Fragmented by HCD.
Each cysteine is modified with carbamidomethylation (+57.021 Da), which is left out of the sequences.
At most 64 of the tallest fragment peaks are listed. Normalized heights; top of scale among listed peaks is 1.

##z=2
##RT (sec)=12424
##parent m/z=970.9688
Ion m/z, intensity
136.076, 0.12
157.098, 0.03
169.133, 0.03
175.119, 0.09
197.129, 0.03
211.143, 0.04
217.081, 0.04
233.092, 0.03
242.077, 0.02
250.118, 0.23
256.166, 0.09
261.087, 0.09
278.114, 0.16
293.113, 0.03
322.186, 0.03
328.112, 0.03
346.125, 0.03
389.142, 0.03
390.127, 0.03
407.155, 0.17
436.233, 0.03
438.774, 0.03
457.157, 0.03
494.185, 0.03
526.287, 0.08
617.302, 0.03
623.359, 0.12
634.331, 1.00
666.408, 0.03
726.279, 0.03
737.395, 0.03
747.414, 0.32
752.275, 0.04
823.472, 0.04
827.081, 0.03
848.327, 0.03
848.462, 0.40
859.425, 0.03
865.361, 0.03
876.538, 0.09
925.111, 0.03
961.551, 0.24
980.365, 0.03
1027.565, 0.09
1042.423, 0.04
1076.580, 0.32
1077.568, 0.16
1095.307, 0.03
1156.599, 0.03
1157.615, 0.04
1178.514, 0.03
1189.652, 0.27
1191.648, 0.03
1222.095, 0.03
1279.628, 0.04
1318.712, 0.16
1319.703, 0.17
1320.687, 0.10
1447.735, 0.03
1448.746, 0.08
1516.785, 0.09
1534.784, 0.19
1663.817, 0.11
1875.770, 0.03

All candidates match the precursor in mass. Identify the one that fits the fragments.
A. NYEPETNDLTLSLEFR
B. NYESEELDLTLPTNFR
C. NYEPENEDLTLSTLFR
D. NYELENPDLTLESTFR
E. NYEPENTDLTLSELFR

Option B. b and y ions with a match: 7 for A, 19 for B, 7 for C, 6 for D and 7 for E.

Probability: 99%
Fragment ions: 175.119 y1; 322.186 y2; 436.233 y3; 634.331 y5; 747.414 y6; 848.462 y7; 961.551 y8; 1076.580 y9; 1189.652 y10; 1318.712 y11; 1447.735 y12; 1534.784 y13; 1663.817 y14; 278.114 b2; 407.155 b3; 494.185 b4; 752.275 b6; 865.361 b7; 980.365 b8; 617.302 y5-NH3; 1516.785 y13-H2O; 261.087 b2-NH3; 389.142 b3-H2O; 390.127 b3-NH3; 848.327 b7-NH3; 250.118 a2; 211.143 internal-LP; 217.081 internal-ES; 293.113 internal-YE; 328.112 internal-ESE-H2O; 346.125 internal-ESE; 136.076 immonium Y